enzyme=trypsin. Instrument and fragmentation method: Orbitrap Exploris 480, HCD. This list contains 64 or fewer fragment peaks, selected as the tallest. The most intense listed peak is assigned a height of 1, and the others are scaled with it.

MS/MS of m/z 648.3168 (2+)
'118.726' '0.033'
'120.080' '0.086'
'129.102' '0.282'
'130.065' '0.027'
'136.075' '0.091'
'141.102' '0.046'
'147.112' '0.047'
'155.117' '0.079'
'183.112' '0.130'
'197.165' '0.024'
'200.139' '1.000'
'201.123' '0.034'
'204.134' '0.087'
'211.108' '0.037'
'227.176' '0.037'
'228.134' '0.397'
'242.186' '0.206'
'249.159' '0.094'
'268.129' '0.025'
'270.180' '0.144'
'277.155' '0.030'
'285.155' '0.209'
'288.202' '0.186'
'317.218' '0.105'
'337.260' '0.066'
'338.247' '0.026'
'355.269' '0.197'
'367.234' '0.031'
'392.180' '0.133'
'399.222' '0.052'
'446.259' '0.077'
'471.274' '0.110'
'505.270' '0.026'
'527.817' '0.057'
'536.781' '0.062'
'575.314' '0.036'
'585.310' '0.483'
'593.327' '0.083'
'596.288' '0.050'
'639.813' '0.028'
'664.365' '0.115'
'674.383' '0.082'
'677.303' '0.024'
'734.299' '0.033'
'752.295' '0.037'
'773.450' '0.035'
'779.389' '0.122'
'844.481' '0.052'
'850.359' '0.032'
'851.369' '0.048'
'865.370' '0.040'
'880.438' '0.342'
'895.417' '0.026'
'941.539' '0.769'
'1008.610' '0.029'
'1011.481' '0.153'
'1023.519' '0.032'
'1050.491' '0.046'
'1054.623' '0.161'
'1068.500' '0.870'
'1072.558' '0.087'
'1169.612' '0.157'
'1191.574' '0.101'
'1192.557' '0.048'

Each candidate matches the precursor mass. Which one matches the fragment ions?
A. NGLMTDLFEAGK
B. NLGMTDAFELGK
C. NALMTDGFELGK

B, peptide NLGMTDAFELGK. b and y ions matched: 7 for A, 12 for B and 5 for C.

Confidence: confident
Annotation: 120.080 is imm(F), 129.102 is y1-H2O, 147.112 is y1, 200.139 is a2, 204.134 is y2, 211.108 is b2-NH3, 228.134 is b2, 268.129 is b3-NH3, 285.155 is b3, 317.218 is y3, 446.259 is y4, 575.314 is y5-H2O, 593.327 is y5, 664.365 is y6, 779.389 is y7, 880.438 is y8, 1011.481 is y9, 1050.491 is y10-H2O, 1068.500 is y10